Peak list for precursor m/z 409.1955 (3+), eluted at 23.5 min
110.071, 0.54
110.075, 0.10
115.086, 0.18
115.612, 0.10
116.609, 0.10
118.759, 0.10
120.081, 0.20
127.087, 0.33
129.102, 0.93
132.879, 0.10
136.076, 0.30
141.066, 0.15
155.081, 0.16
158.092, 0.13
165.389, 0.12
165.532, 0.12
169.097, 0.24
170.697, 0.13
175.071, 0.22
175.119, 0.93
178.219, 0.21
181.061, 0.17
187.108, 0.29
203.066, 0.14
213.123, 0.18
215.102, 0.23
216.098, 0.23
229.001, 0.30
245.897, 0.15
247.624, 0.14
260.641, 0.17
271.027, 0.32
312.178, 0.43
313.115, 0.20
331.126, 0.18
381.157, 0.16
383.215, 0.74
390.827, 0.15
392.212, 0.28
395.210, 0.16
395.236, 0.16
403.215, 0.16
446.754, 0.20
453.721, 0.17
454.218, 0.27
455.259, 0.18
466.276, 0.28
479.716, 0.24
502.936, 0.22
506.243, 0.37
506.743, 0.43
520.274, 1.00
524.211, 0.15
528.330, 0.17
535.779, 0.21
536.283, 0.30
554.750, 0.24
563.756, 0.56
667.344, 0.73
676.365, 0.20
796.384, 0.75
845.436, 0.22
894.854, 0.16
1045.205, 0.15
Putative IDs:
  VDSQEFHAHR (confident)
PTMs: none
Chemical formula: C52H76N18O17
Monoisotopic mass: 1224.5636 Da
Precursor mass error: +0.9 ppm
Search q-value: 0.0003
From protein: Zinc finger and BTB domain-containing protein 16 (ZBTB16, Q05516)
Position in protein: 40-49
Protein's organism: Homo sapiens
Precursor neutral mass: 1224.565 Da
Stretches of unproven order: S3-Q4
Fragment assignments:
110.071, 0.54 = imm(H)
110.075, 0.10 = none
115.086, 0.18 = none
115.612, 0.10 = none
116.609, 0.10 = none
118.759, 0.10 = none
120.081, 0.20 = imm(F)
127.087, 0.33 = none
129.102, 0.93 = none
132.879, 0.10 = none
136.076, 0.30 = none
141.066, 0.15 = none
155.081, 0.16 = none
158.092, 0.13 = y1-NH3
165.389, 0.12 = none
165.532, 0.12 = none
169.097, 0.24 = none
170.697, 0.13 = none
175.071, 0.22 = internal DS-CO
175.119, 0.93 = y1
178.219, 0.21 = none
181.061, 0.17 = none
187.108, 0.29 = a2
203.066, 0.14 = internal DS
213.123, 0.18 = none
215.102, 0.23 = b2
216.098, 0.23 = internal SQ
229.001, 0.30 = none
245.897, 0.15 = none
247.624, 0.14 = none
260.641, 0.17 = y4 2+
271.027, 0.32 = none
312.178, 0.43 = y2
313.115, 0.20 = internal DSQ-H2O
331.126, 0.18 = internal DSQ
381.157, 0.16 = none
383.215, 0.74 = y3
390.827, 0.15 = none
392.212, 0.28 = none
395.210, 0.16 = none
395.236, 0.16 = none
403.215, 0.16 = none
446.754, 0.20 = none
453.721, 0.17 = y7-H2O 2+
454.218, 0.27 = none
455.259, 0.18 = none
466.276, 0.28 = none
479.716, 0.24 = none
502.936, 0.22 = none
506.243, 0.37 = y8 2+
506.743, 0.43 = y8 2+ iso1
520.274, 1.00 = y4
524.211, 0.15 = none
528.330, 0.17 = none
535.779, 0.21 = none
536.283, 0.30 = none
554.750, 0.24 = y9-H2O 2+
563.756, 0.56 = y9 2+
667.344, 0.73 = y5
676.365, 0.20 = none
796.384, 0.75 = y6
845.436, 0.22 = none
894.854, 0.16 = none
1045.205, 0.15 = none

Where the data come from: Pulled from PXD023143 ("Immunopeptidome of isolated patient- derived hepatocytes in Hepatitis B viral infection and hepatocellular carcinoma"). The sample derives from Homo sapiens. Sample conditions: extract: HLA-I bound peptides (immunoprecipitation). There was no protease digestion in this experiment. Mass spectrometer: Orbitrap Fusion Lumos. Fragmentation method: HCD.